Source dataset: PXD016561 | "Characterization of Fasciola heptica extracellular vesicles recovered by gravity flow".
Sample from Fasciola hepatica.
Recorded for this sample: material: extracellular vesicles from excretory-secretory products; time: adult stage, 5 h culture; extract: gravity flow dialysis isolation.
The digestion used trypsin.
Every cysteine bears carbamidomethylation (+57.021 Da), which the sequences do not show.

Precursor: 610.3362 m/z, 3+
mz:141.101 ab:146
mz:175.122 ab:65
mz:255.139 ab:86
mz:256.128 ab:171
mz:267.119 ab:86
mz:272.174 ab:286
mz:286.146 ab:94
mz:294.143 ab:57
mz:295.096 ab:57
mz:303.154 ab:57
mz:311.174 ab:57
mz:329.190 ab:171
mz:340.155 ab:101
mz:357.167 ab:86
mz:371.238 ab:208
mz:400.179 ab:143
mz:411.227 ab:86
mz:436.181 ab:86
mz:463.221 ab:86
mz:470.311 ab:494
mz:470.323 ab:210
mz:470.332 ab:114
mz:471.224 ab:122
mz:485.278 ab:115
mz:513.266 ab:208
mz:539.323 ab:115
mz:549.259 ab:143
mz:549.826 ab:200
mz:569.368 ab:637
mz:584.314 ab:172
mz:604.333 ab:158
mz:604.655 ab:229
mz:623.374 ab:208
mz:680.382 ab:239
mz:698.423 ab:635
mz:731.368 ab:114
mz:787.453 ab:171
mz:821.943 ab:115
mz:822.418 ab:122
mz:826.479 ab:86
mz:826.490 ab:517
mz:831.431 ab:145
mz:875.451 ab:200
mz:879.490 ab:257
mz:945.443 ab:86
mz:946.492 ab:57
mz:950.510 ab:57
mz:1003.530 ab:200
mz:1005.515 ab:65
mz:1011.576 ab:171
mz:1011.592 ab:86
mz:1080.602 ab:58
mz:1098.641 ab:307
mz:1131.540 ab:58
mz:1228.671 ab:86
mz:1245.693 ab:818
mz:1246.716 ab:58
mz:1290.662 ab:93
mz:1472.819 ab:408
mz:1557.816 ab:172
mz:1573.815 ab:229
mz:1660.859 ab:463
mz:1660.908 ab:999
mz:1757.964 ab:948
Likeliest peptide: APSTNIFSGKQEVVVPR (prob. 0.99)
PTMs: none | Molecular formula: C81H133N23O25 | Calculated mass: 1827.9843 Da | Precursor error: +1.4 ppm | Share of listed intensity explained: 65% | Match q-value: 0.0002 | Source protein: PDZ domain-containing protein (D915_003559, A0A4E0RDX9) | Location: 83-99 | Species: Fasciola hepatica | Precursor neutral mass: 1827.987 Da | Order not fixed by the main ion series: G9-K10
Fragment matches: y1 +R (175.122) | y2 +P (272.174) | y3 +V (371.238) | y4 +V (470.311) | y5 +V (569.368) | y6 +E (698.423) | y7 +Q (826.479) | y9 +GK (1011.592) | y10 +S (1098.641) | y10++ (549.826) | y11 +F (1245.693) | y13 +NI (1472.819) | y14++ +T (787.453) | y15 +S (1660.908) | y16 +P (1757.964) | y16++ (879.490) | b3 +APS (256.128) | b5 +TN (471.224) | b6 +I (584.314) | b7 +F (731.368) | b10 +SGK (1003.530) | b15 (1557.816) | y10-H2O (1080.602) | y11-NH3 (1228.671) | y15-H2O++ (821.943) | a2 (141.101) | p-H2O+++ (604.333) | p-NH3+++ (604.655) | internal KQEV (485.278) | internal PSTNI (513.266)